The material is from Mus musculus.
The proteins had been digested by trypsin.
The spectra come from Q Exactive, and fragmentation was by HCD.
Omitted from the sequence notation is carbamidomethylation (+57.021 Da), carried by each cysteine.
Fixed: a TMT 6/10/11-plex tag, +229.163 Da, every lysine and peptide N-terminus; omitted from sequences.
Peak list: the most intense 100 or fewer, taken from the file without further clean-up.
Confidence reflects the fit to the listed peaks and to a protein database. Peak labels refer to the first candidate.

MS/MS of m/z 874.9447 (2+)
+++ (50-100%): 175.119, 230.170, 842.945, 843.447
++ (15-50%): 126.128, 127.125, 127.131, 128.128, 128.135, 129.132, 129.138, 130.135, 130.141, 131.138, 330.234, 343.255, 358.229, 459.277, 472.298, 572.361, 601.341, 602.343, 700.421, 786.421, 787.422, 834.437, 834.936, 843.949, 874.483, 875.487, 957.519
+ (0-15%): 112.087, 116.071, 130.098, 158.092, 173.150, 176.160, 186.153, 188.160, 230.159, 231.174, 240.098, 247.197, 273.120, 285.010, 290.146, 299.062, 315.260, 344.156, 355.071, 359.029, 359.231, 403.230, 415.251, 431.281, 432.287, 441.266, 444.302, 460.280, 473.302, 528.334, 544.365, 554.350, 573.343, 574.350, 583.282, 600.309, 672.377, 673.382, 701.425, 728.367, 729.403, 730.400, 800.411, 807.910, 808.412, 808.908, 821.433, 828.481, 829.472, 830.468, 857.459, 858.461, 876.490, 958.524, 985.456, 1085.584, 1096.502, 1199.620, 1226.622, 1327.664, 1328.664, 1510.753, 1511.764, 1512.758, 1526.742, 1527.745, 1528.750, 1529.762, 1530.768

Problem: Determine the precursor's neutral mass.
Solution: 1747.875 Da, obtained as 2 × (m/z − 1.00728).

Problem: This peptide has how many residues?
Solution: 12 residues in total.

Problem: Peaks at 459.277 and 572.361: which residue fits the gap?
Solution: Peak-to-peak difference 113.084; matches leucine or isoleucine (L/I), residue mass 113.084.

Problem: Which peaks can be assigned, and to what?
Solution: 175.119 is y1, 290.146 is y2, 403.230 is y3, 358.229 is b1, 459.277 is b2, 572.361 is b3, 700.421 is b4, 828.481 is b5, 957.519 is b6, 1085.584 is b7, 1199.620 is b8, 158.092 is y1-NH3, 273.120 is y2-NH3, 600.309 is y5-CH4SO, 728.367 is y6-CH4SO, 1327.664 is y11-CH4SO, 441.266 is b2-H2O, 554.350 is b3-H2O, 330.234 is a1, 431.281 is a2, 544.365 is a3, 842.945 is precursor-CH4SO^2, 112.087 is imm R-NH3, 230.170 is tag ion, 126.128 is tag reporter, 127.125 is tag reporter, 127.131 is tag reporter, 128.128 is tag reporter, 128.135 is tag reporter, 129.132 is tag reporter, 129.138 is tag reporter, 130.135 is tag reporter, 130.141 is tag reporter, 131.138 is tag reporter, 231.174 is tag ion+i, 359.231 is b1+i, 432.287 is a2+i, 460.280 is b2+i, 701.425 is b4+i, 843.447 is precursor-CH4SO^2+i, 843.949 is precursor-CH4SO^2+2i, 958.524 is b6+i, 1328.664 is y11-CH4SO+i

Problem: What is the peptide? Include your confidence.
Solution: QTLQQEQNM[Oxidation]LDR 0.99

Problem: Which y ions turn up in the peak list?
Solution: y1, y2 and y3.

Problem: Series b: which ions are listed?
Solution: b1, b2, b3, b4, b5, b6, b7 and b8.

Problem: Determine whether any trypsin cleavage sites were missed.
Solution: Missed sites: 0.

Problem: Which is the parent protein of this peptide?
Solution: Plectin (Plec, Q9QXS1), residues 2212 to 2223.